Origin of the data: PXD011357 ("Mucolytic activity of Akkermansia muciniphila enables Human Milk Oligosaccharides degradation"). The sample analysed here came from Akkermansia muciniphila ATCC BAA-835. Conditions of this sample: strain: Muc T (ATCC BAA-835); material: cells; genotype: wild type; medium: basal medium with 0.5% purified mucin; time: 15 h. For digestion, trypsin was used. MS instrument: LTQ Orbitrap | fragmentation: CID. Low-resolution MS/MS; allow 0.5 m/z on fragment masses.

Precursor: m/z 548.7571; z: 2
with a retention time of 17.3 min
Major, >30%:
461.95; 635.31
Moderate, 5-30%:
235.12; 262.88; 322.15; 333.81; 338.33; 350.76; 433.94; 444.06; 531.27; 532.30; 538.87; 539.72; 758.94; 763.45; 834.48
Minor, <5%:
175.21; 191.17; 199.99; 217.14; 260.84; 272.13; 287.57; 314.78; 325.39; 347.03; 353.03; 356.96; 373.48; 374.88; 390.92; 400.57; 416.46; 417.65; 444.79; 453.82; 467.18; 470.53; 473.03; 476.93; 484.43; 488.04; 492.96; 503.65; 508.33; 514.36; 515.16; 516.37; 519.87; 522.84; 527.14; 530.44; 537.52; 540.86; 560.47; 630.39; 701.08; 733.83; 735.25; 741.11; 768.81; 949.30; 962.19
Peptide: FDAQPAEYR
Estimated confidence: 0.99
Other candidates: nothing close
Calculated mass: 1095.4985 Da; Matched intensity: 69%; Backbone bonds with an ion: 5 of 8; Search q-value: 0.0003; Source protein: Transketolase (Amuc_0530, B2UNZ8); Protein positions: 601-609; Order not fixed by the main ion series: P5-E7, Y8-R9
Peaks accounted for:
y2: 338.33
y5: 635.31
y6: 763.45
y7: 834.48
y7(2+): 417.65
y8: 949.30
b2: 262.88
b3: 333.81
b4: 461.95
b4-H2O: 444.06
a2: 235.12
a5: 531.27
parent-H2O(2+): 539.72